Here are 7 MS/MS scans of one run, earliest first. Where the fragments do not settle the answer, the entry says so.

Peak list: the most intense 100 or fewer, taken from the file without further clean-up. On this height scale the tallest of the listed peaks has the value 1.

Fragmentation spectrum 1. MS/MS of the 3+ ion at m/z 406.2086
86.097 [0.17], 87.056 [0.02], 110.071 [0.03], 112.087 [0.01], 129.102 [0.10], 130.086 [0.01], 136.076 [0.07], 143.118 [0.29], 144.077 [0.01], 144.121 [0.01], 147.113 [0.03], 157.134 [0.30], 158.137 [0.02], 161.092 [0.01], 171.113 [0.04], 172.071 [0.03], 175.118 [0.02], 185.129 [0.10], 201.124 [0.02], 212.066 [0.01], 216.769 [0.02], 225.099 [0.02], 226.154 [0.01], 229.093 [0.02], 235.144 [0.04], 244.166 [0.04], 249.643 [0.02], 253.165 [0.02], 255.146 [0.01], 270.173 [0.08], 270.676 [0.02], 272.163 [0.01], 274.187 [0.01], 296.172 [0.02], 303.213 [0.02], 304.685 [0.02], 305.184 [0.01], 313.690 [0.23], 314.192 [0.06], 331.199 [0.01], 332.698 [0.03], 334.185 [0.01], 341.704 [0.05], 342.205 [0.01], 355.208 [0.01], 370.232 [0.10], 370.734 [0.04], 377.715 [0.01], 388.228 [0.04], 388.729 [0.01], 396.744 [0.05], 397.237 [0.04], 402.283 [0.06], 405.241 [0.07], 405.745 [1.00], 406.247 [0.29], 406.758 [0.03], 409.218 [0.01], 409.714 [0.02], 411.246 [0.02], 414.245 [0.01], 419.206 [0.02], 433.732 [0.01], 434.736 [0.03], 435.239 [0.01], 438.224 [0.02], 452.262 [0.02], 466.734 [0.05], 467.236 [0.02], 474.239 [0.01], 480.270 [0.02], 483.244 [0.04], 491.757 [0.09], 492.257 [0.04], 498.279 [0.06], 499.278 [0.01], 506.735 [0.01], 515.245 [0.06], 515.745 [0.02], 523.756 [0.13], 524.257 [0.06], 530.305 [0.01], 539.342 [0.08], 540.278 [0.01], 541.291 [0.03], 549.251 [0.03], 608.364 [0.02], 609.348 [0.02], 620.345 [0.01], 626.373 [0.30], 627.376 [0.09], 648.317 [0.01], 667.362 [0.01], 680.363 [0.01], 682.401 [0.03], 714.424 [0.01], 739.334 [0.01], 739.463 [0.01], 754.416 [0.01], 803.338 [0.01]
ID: GINGGPSRM(+15.99)SPK
Conf.: almost certain, 99%
Runners-up: none in contention
Species: Mus musculus
Annotated peaks:
86.097,imm(L/I)
87.056,imm(N)
112.087,imm(R-NH3)
129.102,y1-H2O
130.086,y1-NH3
143.118,a2
144.121,a2 iso1
147.113,y1
171.113,b2
226.154,y2-H2O
229.093,internal NGG
244.166,y2
331.199,y3
377.715,y7-CH4SO++
409.714,y7++
434.736,y9-CH4SO++
435.239,y9-CH4SO++ iso1
438.224,y8++
466.734,y9++
467.236,y9++ iso1
491.757,y10-CH4SO++
492.257,y10-CH4SO++ iso1
515.245,y10-NH3++
515.745,y10-NH3++ iso1
523.756,y10++
524.257,y10++ iso1
754.416,y7-CH4SO

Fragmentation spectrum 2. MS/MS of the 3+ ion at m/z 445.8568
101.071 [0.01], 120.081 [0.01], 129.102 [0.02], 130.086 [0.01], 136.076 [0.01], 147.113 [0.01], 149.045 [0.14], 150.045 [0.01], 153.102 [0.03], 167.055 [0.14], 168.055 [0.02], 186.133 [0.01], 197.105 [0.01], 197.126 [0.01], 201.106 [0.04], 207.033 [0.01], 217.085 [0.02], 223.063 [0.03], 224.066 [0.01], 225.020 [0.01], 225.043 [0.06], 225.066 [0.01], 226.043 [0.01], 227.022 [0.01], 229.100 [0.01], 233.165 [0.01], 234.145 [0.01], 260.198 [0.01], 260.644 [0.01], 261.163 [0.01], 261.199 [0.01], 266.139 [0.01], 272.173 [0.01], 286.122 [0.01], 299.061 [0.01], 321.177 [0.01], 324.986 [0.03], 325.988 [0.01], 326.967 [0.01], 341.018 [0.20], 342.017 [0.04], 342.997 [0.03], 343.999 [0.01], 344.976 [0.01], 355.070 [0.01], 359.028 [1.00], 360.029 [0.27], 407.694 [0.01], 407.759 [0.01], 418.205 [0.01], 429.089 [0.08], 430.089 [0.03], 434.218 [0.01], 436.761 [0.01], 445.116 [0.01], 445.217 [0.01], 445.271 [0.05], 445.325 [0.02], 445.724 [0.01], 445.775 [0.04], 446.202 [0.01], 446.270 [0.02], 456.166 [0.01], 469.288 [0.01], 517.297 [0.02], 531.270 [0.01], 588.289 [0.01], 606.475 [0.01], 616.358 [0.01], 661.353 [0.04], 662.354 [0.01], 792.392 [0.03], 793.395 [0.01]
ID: GHM(+15.99)NYEGPGMAR
Conf.: about even, 55%
Runners-up: none in contention
Annotated peaks:
136.076,imm(Y)
266.139,y5++
434.218,y4
456.166,b4
531.270,y5
588.289,y6

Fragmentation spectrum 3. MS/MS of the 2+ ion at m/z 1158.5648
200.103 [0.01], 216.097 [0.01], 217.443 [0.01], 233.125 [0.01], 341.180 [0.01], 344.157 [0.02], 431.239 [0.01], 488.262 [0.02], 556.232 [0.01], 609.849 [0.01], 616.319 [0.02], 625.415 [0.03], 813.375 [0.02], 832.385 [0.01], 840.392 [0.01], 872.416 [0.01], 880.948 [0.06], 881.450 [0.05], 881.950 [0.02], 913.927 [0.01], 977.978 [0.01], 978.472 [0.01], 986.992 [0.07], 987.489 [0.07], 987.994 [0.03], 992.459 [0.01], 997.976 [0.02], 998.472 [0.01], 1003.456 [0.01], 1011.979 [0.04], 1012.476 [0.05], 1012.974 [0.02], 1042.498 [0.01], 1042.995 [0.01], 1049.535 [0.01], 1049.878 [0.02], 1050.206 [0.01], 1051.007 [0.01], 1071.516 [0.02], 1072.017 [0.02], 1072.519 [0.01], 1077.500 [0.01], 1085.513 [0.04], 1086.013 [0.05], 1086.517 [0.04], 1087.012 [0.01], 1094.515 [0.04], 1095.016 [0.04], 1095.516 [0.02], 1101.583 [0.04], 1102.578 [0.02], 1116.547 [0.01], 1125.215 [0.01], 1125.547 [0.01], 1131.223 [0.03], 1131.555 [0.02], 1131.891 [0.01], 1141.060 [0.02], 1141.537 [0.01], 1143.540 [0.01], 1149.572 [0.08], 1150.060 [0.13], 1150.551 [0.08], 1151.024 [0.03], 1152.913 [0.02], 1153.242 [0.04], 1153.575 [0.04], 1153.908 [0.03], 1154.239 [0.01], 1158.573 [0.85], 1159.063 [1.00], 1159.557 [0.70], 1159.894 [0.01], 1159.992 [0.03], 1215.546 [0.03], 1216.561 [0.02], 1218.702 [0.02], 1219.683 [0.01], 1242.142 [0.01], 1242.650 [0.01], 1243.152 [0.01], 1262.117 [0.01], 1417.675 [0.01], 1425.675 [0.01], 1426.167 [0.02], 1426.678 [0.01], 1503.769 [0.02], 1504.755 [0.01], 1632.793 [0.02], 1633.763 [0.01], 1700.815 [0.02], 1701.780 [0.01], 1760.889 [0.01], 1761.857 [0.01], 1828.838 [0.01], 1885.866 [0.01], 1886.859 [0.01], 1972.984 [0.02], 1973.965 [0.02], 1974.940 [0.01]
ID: SGAQPDKESTVDRLSEQGHFK
Conf.: almost certain, 99%
Runners-up: none in contention
Species: Mus musculus
Annotated peaks:
200.103,internal AQ
216.097,b3
341.180,internal PDK
344.157,b4
431.239,y3
488.262,y4
556.232,b6
616.319,y5
813.375,b8
832.385,y7
880.948,y15++
881.450,y15++ iso1
881.950,y15++ iso2
977.978,y17-H2O++
978.472,y17-NH3++
986.992,y17++
987.489,y17++ iso1
987.994,y17++ iso2
1003.456,b19-NH3++
1011.979,b19++
1012.476,b19++ iso1
1012.974,b19++ iso2
1042.498,y18-NH3++
1042.995,y18-NH3++ iso1
1051.007,y18++
1085.513,b20++
1086.013,b20++ iso1
1086.517,b20++ iso2
1087.012,b20++ iso3
1101.583,y9
1102.578,y9 iso1
1149.572,prec-H2O++
1215.546,b12
1503.769,y13
1632.793,y14
1700.815,b16
1760.889,y15
1828.838,b17
1885.866,b18
1886.859,b18 iso1
1972.984,y17

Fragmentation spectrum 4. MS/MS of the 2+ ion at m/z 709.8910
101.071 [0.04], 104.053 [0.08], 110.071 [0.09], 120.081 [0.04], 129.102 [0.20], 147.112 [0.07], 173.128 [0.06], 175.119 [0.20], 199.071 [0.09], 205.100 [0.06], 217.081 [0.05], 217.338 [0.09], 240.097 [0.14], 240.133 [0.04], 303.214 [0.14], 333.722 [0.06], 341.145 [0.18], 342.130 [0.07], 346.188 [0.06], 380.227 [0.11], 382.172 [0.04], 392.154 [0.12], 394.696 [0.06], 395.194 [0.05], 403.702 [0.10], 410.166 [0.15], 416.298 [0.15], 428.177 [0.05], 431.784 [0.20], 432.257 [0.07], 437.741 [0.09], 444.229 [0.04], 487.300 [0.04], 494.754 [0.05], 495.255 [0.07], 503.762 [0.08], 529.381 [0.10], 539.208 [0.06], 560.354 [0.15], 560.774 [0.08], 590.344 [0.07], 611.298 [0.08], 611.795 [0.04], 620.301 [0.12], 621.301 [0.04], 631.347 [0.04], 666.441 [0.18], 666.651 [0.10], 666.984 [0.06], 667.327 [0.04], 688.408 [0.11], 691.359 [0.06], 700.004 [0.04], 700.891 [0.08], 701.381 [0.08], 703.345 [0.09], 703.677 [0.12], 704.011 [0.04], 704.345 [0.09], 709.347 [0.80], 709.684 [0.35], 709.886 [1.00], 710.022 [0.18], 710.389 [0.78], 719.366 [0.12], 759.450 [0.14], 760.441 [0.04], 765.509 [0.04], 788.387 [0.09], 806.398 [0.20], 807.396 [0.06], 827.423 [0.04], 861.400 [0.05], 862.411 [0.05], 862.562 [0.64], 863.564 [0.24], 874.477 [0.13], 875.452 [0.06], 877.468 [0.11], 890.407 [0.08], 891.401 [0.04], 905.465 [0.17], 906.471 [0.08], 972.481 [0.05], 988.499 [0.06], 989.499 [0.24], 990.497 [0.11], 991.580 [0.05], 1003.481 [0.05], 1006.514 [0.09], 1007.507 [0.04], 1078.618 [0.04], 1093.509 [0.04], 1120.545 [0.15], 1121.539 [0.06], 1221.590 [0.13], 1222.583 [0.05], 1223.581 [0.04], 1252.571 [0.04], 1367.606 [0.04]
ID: (-17.03)-QQTSEPVHILKR
Conf.: almost certain, 99%
Runners-up: none in contention
Species: Mus musculus
Annotated peaks:
101.071,imm(Q)
110.071,imm(H)
175.119,y1
240.097,b2
303.214,y2
341.145,b3
410.166,b4-H2O
416.298,y3
428.177,b4
431.784,y7++
487.300,y8-H2O++
529.381,y4
539.208,b5-H2O
560.354,internal PVHIL
590.344,y10++
666.441,y5
700.891,prec-H2O++
701.381,prec-NH3++
709.886,prec++
710.389,prec++ iso1
765.509,y6
862.562,y7
863.564,y7 iso1
890.407,b8
1003.481,b9

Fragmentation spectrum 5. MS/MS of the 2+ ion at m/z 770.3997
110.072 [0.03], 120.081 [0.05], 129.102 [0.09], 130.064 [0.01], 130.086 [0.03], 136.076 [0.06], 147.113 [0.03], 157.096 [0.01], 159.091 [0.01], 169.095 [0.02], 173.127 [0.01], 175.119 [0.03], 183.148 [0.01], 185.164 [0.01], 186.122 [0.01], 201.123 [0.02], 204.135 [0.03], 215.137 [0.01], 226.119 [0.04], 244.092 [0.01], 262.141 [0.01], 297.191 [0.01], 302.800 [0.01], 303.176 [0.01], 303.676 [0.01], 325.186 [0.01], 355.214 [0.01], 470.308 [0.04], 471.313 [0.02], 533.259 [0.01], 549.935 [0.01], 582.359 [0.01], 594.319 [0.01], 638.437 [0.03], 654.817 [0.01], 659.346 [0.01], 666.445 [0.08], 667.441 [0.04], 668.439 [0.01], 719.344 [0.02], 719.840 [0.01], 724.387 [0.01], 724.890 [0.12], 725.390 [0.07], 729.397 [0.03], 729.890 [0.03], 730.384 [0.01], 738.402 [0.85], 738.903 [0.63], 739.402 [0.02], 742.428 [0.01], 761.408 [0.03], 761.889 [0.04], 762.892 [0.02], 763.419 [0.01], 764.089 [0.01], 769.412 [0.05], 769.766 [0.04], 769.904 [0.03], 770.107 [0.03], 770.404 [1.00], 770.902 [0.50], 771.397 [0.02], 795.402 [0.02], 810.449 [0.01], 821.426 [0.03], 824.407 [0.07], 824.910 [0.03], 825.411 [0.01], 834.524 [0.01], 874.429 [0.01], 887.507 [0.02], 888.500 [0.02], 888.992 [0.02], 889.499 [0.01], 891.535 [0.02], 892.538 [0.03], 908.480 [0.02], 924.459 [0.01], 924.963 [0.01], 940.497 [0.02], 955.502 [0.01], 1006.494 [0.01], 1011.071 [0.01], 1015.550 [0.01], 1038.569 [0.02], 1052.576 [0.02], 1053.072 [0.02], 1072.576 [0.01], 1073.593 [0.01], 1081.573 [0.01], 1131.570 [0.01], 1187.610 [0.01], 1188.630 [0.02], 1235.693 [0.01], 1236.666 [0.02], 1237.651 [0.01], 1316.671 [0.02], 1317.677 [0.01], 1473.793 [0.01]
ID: M(+15.99)RQSILEGLSFSR
Conf.: highly likely, 90%
Runners-up: none in contention
Species: Mus musculus
Annotated peaks:
120.081,imm(F)
175.119,y1
738.402,prec-CH4SO++
738.903,prec-CH4SO++ iso1
739.402,prec-CH4SO++ iso2
761.408,prec-H2O++
761.889,prec-NH3++
795.402,y7
810.449,b7-CH4SO
874.429,b7
908.480,y8
1131.570,b10
1236.666,y11

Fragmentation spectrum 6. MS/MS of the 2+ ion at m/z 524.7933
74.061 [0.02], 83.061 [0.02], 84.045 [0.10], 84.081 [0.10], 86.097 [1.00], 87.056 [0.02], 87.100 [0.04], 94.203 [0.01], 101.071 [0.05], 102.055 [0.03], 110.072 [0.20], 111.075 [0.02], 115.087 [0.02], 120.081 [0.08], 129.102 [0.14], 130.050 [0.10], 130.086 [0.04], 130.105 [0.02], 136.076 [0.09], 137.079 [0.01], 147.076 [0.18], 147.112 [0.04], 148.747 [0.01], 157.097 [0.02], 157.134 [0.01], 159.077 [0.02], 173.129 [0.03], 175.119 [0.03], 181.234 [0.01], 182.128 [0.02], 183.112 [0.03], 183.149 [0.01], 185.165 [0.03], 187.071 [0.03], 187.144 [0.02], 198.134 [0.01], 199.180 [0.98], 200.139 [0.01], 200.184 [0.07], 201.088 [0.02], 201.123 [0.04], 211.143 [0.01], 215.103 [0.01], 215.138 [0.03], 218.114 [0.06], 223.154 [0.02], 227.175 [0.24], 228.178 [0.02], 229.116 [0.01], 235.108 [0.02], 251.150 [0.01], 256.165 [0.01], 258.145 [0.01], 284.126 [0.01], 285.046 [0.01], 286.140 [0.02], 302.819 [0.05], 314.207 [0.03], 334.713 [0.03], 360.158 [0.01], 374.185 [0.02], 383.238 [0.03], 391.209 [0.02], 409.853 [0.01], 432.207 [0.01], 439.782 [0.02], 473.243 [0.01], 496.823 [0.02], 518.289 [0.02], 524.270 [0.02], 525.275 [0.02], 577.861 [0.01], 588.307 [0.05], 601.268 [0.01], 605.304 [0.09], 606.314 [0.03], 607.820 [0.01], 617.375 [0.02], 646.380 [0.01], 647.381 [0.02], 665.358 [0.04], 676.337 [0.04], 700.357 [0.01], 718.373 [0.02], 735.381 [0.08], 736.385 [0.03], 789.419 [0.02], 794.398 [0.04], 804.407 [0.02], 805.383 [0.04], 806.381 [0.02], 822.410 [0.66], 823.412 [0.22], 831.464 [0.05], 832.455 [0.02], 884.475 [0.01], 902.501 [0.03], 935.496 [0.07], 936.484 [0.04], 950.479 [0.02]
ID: LLSFRVDAQ
Conf.: almost certain, 99%
Runners-up: none in contention
Species: Mus musculus
Annotated peaks:
84.045,imm(Q-NH3)
86.097,imm(L/I)
87.100,imm(L/I) iso1
101.071,imm(Q)
120.081,imm(F)
130.050,y1-NH3
147.076,y1
159.077,internal DA-CO
173.129,internal LS-CO
183.112,internal LS-H2O
187.071,internal DA
199.180,a2
200.184,a2 iso1
201.088,y2-NH3
201.123,internal LS
215.103,internal VD
218.114,y2
227.175,b2
228.178,b2 iso1
235.108,internal SF
286.140,y5-NH3++
314.207,b3
391.209,internal SFR
432.207,y4
588.307,y5
617.375,b5
735.381,y6
736.385,y6 iso1
804.407,y7-H2O
805.383,y7-NH3
806.381,y7-NH3 iso1
822.410,y7
823.412,y7 iso1
831.464,b7
902.501,b8
935.496,y8
Probable co-eluting peptide: VGVEFTLER, charge 2, m/z 525.29; its peaks: b2 157.097, y1 175.119, b3 256.165, y4 518.289, y5 665.358, y6 794.398

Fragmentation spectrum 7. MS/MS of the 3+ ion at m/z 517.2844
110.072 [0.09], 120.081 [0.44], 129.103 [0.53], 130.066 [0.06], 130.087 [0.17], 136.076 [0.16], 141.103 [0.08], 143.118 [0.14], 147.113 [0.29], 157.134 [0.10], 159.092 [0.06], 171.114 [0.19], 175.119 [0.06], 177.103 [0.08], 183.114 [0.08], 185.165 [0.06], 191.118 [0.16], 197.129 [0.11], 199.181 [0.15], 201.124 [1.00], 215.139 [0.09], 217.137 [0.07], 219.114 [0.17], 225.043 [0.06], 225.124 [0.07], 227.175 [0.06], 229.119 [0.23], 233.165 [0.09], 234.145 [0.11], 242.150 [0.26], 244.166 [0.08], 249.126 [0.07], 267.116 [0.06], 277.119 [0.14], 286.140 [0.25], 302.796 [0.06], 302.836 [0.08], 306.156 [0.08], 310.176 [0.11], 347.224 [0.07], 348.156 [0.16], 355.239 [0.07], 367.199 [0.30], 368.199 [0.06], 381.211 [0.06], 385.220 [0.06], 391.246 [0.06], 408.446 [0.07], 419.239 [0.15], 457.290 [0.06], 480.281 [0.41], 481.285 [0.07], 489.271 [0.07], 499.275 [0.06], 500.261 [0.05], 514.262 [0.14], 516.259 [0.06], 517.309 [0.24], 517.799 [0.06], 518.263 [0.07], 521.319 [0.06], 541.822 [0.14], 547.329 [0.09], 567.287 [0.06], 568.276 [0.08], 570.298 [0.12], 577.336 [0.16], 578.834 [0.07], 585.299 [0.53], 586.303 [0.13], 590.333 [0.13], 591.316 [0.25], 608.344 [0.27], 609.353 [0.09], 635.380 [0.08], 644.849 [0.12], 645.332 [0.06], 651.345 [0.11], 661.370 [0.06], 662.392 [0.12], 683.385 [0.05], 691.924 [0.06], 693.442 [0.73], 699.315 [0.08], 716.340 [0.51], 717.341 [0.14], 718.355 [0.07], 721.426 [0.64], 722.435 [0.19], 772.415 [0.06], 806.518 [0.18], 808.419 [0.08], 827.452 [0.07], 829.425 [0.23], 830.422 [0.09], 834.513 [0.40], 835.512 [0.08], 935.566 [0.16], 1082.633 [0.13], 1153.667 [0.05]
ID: KNAAEAMLLQLGYK
Conf.: almost certain, 99%
Runners-up: none in contention
Species: Mus musculus
Annotated peaks:
129.103,y1-H2O
130.087,y1-NH3
136.076,imm(Y)
147.113,y1
310.176,y2
367.199,y3
368.199,y3 iso1
385.220,b4
480.281,y4
481.285,y4 iso1
514.262,b5
567.287,b6-H2O
568.276,b6-NH3
585.299,b6
586.303,b6 iso1
591.316,y5-NH3
608.344,y5
609.353,y5 iso1
699.315,b7-NH3
716.340,b7
717.341,b7 iso1
721.426,y6
722.435,y6 iso1
829.425,b8
830.422,b8 iso1
834.513,y7
835.512,y7 iso1

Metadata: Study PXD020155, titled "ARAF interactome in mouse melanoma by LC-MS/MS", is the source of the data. The sample analysed here came from Mus musculus. The protease here was trypsin. Spectra from Q Exactive HF-X, fragmentation method HCD.